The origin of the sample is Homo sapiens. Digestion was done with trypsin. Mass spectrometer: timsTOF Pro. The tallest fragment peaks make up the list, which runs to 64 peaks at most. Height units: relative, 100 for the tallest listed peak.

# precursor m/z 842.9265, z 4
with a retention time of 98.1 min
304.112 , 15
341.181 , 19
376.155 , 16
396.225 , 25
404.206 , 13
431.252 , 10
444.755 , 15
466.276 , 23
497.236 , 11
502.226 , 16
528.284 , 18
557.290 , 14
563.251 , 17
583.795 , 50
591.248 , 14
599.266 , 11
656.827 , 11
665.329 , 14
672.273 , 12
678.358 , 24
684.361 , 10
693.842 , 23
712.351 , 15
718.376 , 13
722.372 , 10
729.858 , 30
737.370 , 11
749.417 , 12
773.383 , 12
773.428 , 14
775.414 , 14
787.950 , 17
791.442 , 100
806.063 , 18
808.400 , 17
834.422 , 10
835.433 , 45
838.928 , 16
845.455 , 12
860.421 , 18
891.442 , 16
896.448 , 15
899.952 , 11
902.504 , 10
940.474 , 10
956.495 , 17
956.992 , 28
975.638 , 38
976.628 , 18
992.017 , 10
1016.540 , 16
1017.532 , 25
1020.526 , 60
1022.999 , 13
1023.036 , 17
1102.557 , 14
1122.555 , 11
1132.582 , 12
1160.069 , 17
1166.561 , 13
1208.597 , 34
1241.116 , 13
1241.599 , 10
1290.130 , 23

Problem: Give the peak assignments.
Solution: y_6 (749.42); y_7 +M[+15.9949] (896.45); y_12²⁺ (718.38); y_14²⁺ +PH (835.43); y_14³⁺ (557.29); y_15²⁺ +E (899.95); y_16²⁺ +L (956.50); y_17²⁺ +A (992.02); y_18²⁺ +G (1020.53); y_20³⁺ +DY (773.38); y_21²⁺ +Y (1241.12); b_4 (466.28); b_6 +PD (678.36); b_7 +L (791.44); b_7²⁺ (396.23); b_8²⁺ +P (444.76); b_10²⁺ +YD (583.80); b_11²⁺ +Y (665.33); b_12²⁺ +G (693.84); y_15-NH3²⁺ (891.44); b_7-H2O (773.43); y_16²⁺ iso1 (956.99)

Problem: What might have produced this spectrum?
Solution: KHSLPDLPYDYGALEPHINAQIM[+15.9949]QLHHSK
Match confidence: very strong, 98%
Not ruled out: none in contention

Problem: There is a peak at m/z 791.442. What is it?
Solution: It is b_7 at m/z 791.442: the first 7 residues (KHSLPDL), charge 1+.

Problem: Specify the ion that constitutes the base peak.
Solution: Ion b_7 is the peak at m/z 791.442: the first 7 residues (KHSLPDL), charge 1+.